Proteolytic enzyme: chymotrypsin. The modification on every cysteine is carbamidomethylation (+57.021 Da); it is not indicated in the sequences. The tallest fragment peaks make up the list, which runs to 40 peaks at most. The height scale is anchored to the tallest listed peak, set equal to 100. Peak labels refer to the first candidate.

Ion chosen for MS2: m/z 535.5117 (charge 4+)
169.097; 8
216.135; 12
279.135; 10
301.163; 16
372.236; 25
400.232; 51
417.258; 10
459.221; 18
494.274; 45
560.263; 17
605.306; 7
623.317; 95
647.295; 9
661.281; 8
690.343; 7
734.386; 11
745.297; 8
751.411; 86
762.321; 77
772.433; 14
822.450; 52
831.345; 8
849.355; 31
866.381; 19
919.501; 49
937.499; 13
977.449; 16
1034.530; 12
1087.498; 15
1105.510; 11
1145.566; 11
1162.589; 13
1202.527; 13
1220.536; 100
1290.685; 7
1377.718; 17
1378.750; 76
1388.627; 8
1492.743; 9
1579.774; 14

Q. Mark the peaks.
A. 494.274 = y4+; 623.317 = y5+ +E; 751.411 = y6+ +K; 822.450 = y7+ +A; 919.501 = y8+ +P; 1034.530 = y9+ +D; 1162.589 = y10+ +Q; 1290.685 = y11+ +K; 1377.718 = y12+ +S; 1492.743 = y13+ +D; 1579.774 = y14+ +S; 301.163 = b3+ +RGS; 400.232 = b4+ +V; 560.263 = b5+ +C; 647.295 = b6+ +S; 762.321 = b7+ +D; 849.355 = b8+ +S; 977.449 = b9+ +K; 1105.510 = b10+ +Q; 1220.536 = b11+ +D; 1388.627 = b13+ +PA; 605.306 = y5-H2O+; 734.386 = y6-NH3+; 1145.566 = y10-NH3+; 745.297 = b7-NH3+; 831.345 = b8-H2O+; 1087.498 = b10-H2O+; 1202.527 = b11-H2O+; 372.236 = a4+; 169.097 = int. PA; 216.135 = int. SK; 459.221 = int. DSKQ

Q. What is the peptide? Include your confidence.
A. RGSVCSDSKQDPAKEARTF
Chance of being right: 99%
Alternative assignments: n/a